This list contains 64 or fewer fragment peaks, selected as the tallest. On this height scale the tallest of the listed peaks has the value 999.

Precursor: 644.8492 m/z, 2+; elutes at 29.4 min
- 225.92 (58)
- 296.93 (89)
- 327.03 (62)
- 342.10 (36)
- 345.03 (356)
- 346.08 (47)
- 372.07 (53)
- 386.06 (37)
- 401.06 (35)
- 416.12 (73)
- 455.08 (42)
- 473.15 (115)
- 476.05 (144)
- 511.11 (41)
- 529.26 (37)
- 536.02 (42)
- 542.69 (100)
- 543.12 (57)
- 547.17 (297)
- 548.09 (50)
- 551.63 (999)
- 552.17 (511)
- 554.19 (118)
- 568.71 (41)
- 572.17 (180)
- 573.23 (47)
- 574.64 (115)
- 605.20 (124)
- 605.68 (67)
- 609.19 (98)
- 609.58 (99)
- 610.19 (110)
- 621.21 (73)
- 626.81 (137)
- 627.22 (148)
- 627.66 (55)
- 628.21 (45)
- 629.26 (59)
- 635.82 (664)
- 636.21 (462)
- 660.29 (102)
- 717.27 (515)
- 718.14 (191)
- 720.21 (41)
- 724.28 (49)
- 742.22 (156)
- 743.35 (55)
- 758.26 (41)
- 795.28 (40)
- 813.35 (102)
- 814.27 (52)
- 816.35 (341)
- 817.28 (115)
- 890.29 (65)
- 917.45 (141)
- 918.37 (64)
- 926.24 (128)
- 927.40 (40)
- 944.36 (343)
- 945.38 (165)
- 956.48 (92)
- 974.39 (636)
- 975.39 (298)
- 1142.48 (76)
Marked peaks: {"296.93": "b3-H2O", "327.03": "y3-H2O", "345.03": "y3", "372.07": "b4", "455.08": "b5-H2O", "473.15": "b5", "476.05": "y4", "529.26": "y5-H2O", "542.69": "y11-H2O²⁺", "547.17": "y5", "548.09": "y5 isotope", "551.63": "y11²⁺", "554.19": "b6-H2O", "572.17": "b6", "573.23": "b6 isotope", "609.19": "y12²⁺", "629.26": "b7", "635.82": "precursor-H2O²⁺", "660.29": "y6", "717.27": "y7", "718.14": "y7 isotope", "724.28": "b8-H2O", "742.22": "b8", "743.35": "b8 isotope", "795.28": "b9-H2O", "813.35": "b9", "814.27": "b9 isotope", "816.35": "y8", "817.28": "y8 isotope", "917.45": "y9", "918.37": "y9 isotope", "944.36": "b10", "945.38": "b10 isotope", "956.48": "y10-H2O", "974.39": "y10", "975.39": "y10 isotope", "1142.48": "b12"}
Likeliest peptide: ADKGTVGIAMPTK (almost certain)
PTMs: none | Elemental formula: C55H97N15O18S | Error: -1.4 ppm | Bond coverage: 11 of 12 | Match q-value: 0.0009 | Peptide ends: one end was not made by the enzyme | Order not fixed by the main ion series: P11-T12

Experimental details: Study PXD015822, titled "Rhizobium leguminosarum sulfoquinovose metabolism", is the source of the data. This one is from Rhizobium cf. leguminosarum. The study examines how Rhizobium leguminosarum metabolises sulfoquinovose by comparing whole-cell proteomes of cultures grown with and without sulfoquinovose. Five biological replicates per growth condition were analysed by label-free quantification. The peptides come from proteins digested with trypsin. Mass spectrometer LTQ Orbitrap Elite, fragmentation CID. The fragment scans are low resolution (about ±0.5 m/z).